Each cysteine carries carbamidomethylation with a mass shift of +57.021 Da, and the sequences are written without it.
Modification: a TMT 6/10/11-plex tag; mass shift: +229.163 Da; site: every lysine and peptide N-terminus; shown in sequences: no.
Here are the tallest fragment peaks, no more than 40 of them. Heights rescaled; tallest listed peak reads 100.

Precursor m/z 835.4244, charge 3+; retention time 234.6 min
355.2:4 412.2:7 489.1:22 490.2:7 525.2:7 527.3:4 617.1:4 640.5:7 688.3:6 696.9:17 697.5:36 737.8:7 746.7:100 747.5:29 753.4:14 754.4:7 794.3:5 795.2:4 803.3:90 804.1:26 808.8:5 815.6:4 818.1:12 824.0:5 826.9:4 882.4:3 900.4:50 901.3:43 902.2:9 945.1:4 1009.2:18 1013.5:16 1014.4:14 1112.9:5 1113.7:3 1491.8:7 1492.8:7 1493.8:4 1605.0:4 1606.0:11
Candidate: APELLGPEDQLVLGPEQPEDE
P(correct): 90%
Mods: only the fixed ones
Formula: C107[13C]4H175N24[15N]O40
Calculated mass: 2503.2533 Da
Share of listed intensity explained: 56%
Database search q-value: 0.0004
Peak labels: 489.1 (y4+) | 617.1 (y5+) | 900.4 (y8+) | 1013.5 (y9+) | 527.3 (b3+) | 753.4 (b5+) | 696.9 (b11++) | 1491.8 (b12+) | 746.7 (b12++) | 1605.0 (b13+) | 803.3 (b13++) | 882.4 (y8-H2O+) | 490.2 (y4+ isotope) | 754.4 (b5+ isotope) | 1492.8 (b12+ isotope)

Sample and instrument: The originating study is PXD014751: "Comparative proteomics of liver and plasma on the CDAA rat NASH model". The sample comes from Rattus norvegicus. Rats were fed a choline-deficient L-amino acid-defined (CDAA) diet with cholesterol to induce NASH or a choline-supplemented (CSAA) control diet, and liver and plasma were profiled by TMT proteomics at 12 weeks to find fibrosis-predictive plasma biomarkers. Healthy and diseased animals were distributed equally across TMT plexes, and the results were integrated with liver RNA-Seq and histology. Experimental condition: strain: Han Wistar (RjHan:WI); time: 12 weeks on diet; diet: CDAA and CSAA animals mixed in one TMT plex. The protease used was trypsin. Mass spectrometer Orbitrap Fusion Lumos, fragmentation CID. MS2 resolution: low (0.5 m/z tolerance).